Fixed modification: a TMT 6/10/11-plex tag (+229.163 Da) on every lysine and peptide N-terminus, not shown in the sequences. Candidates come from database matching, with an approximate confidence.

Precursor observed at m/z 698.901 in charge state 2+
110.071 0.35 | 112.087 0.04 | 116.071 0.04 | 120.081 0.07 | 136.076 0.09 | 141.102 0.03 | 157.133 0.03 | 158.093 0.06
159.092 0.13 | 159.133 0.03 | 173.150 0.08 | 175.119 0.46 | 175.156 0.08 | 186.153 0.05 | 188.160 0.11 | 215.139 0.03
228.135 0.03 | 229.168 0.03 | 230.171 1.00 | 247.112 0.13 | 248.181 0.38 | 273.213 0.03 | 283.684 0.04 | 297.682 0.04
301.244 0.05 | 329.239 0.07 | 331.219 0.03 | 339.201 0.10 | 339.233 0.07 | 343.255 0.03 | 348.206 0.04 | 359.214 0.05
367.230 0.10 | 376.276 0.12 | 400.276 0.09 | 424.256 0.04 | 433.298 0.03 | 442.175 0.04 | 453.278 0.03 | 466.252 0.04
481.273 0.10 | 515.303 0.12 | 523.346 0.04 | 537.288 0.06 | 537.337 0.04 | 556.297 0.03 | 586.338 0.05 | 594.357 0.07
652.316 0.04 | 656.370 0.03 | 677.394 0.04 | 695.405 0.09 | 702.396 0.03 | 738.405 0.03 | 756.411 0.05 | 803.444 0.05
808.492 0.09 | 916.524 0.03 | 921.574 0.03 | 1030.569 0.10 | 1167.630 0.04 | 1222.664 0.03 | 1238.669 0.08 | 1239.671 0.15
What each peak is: y1+ = 175.12; y5+ = 702.40; y6+ = 803.44; y7+ = 916.52; y8+ = 1030.57; b1+ = 367.23; b2+ = 481.27; b3+ = 594.36; b4+ = 695.41; b4++ = 348.21; b5+ = 808.49; b6+ = 921.57; y1-NH3+ = 158.09; b4-H2O+ = 677.39; b4-H2O++ = 339.20; a1+ = 339.23; a2+ = 453.28; imm H = 110.07; imm R-NH3 = 112.09; imm W = 159.09; whole tag = 230.17
Assignment: HNITLLWDR, 0.99
Mods: only the fixed ones | Molecular formula: C61[13C]4H102N17[15N]O16 | Calculated monoisotopic mass: 1395.7826 Da | Share of listed intensity explained: 53% | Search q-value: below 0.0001 | Source protein: Mitochondrial disaggregase (CLPB, Q9H078) | Position in protein: 595-603 | Protein's organism: Homo sapiens | Neutral mass: 1395.787 Da

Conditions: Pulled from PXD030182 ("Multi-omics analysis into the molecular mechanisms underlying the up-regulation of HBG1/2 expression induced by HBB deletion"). In terms of species, the sample is from Homo sapiens. Experimental condition: strain: HUDEP2; material: cells; mixed conditions: wild type and HBB knockout. Digestion enzyme: trypsin. Instrument: LTQ Orbitrap; fragmentation: HCD.